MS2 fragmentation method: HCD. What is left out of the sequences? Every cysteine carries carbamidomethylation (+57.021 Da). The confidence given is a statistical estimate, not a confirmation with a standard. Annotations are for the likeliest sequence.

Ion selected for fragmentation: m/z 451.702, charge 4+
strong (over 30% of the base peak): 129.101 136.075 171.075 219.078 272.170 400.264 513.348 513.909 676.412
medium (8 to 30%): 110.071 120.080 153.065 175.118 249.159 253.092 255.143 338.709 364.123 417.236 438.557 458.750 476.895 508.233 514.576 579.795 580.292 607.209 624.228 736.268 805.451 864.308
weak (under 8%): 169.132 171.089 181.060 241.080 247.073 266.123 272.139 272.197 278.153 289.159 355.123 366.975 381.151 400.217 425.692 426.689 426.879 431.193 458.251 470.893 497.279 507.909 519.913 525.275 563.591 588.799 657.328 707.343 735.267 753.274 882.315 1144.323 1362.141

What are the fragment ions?
- y(1), 175.118
- y(2), 272.170
- y(3), 400.264
- y(4), 513.348
- y(5), 676.412
- y(5)^2, 338.709
- y(6), 805.451
- y(9)^2, 588.799
- y(10)^2, 657.328
- y(10)^3, 438.557
- y(11)^3, 476.895
- y(12)^3, 519.913
- y(13)^3, 563.591
- b(2), 247.073
- y(2)-NH3, 255.143
- y(7)-H2O^2, 458.251
- y(7)-NH3^2, 458.750
- y(9)-H2O^2, 579.795
- y(9)-NH3^2, 580.292
- a(2), 219.078
- internal DH, 253.092
- internal HQ, 266.123
- internal DHQ, 381.151
- Imm-H, 110.071
- Imm-Y, 136.075

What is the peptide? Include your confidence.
{"DMEDHQDQEYIKPR": "high, 99%"}

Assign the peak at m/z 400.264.
What appears at m/z 400.264 is y(3), namely the last 3 residues (KPR), charge 1+.

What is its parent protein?
UBX domain-containing protein 2B (UBXN2B, Q14CS0), residues 196 to 209.